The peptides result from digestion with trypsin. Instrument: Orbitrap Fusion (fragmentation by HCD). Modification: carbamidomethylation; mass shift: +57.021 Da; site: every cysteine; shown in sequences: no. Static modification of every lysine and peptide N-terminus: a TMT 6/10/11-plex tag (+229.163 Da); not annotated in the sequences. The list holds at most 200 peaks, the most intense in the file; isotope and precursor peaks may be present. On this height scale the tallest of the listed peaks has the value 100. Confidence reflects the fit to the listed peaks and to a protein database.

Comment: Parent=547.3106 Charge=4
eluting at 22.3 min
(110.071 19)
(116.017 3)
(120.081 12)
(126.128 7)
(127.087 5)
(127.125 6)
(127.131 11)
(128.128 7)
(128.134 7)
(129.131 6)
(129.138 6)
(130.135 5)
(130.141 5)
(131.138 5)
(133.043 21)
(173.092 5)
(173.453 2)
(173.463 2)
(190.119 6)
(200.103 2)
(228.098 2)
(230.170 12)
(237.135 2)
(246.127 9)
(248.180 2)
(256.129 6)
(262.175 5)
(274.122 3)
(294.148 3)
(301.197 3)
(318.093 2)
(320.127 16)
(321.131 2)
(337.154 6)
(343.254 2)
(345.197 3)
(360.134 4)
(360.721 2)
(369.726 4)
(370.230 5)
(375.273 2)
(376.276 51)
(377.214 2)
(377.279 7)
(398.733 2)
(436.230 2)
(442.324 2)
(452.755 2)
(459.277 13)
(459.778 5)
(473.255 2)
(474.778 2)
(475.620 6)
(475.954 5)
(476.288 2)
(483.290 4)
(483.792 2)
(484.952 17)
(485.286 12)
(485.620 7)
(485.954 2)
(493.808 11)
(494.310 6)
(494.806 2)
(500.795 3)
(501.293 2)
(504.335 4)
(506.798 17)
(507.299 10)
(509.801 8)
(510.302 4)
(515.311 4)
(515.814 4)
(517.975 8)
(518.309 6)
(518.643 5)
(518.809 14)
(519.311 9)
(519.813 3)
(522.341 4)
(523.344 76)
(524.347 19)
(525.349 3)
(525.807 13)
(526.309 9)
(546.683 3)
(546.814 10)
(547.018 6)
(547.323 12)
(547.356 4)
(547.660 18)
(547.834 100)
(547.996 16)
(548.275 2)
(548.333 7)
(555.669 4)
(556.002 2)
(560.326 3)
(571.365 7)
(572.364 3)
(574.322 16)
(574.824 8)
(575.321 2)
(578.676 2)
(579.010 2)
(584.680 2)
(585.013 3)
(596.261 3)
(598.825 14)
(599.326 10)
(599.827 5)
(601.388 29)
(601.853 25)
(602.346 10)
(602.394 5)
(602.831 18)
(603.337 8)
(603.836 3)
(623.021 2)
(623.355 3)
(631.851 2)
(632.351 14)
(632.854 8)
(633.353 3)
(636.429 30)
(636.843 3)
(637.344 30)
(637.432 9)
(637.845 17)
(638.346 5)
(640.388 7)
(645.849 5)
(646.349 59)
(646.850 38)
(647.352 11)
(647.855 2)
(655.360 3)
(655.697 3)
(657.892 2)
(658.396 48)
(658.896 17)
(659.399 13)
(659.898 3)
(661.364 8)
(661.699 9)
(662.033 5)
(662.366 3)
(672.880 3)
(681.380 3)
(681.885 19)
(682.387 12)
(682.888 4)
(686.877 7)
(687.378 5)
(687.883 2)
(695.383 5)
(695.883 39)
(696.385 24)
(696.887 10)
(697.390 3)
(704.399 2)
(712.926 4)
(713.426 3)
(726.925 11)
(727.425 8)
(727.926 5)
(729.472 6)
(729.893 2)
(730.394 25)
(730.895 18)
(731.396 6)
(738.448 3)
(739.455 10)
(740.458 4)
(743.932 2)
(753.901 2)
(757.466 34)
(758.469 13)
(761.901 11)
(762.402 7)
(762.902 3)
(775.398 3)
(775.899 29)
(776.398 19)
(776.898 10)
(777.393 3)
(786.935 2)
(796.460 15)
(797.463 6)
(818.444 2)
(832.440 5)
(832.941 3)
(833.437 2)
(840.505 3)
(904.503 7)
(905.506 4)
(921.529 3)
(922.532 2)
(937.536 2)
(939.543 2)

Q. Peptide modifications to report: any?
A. None.

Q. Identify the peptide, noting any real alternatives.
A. DQSKTEGSVCLFK
How sure: 0.99

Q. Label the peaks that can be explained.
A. 376.276 (y1), 523.344 (y2), 262.175 (y2++), 636.429 (y3), 796.460 (y4), 398.733 (y4++), 345.197 (b1), 473.255 (b2), 459.277 (b4++), 509.801 (b5++), 574.322 (b6++), 602.831 (b7++), 646.349 (b8++), 695.883 (b9++), 775.899 (b10++), 832.440 (b11++), 500.795 (b5-H2O++), 637.344 (b8-H2O++), 686.877 (b9-H2O++), 246.127 (int(CL-CO)), 274.122 (int(CL)), 120.081 (immonium F), 133.043 (immonium C(cam)), 230.170 (intact tag), 126.128 (reporter ion), 127.125 (reporter ion), 127.131 (reporter ion), 128.128 (reporter ion), 128.134 (reporter ion), 129.131 (reporter ion), 129.138 (reporter ion), 130.135 (reporter ion), 130.141 (reporter ion), 131.138 (reporter ion), 377.279 (y1 13C), 459.778 (b4++ 13C), 501.293 (b5-H2O++ 13C), 510.302 (b5++ 13C), 524.347 (y2 13C), 525.349 (y2 13C2), 574.824 (b6++ 13C), 575.321 (b6++ 13C2), 603.337 (b7++ 13C), 603.836 (b7++ 13C2), 637.432 (y3 13C), 637.845 (b8-H2O++ 13C), 638.346 (b8-H2O++ 13C2), 646.850 (b8++ 13C), 647.352 (b8++ 13C2), 647.855 (b8++ 13C3), 687.378 (b9-H2O++ 13C), 687.883 (b9-H2O++ 13C2), 696.385 (b9++ 13C), 696.887 (b9++ 13C2), 697.390 (b9++ 13C3), 776.398 (b10++ 13C), 776.898 (b10++ 13C2), 777.393 (b10++ 13C3), 797.463 (y4 13C), 832.941 (b11++ 13C), 833.437 (b11++ 13C2)

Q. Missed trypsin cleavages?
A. Yes, 1; the enzyme did not cut after K4.

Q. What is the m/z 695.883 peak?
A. The peak at m/z 695.883 is the ion b9++, which here means the first 9 residues (DQSKTEGSV), charge 2+.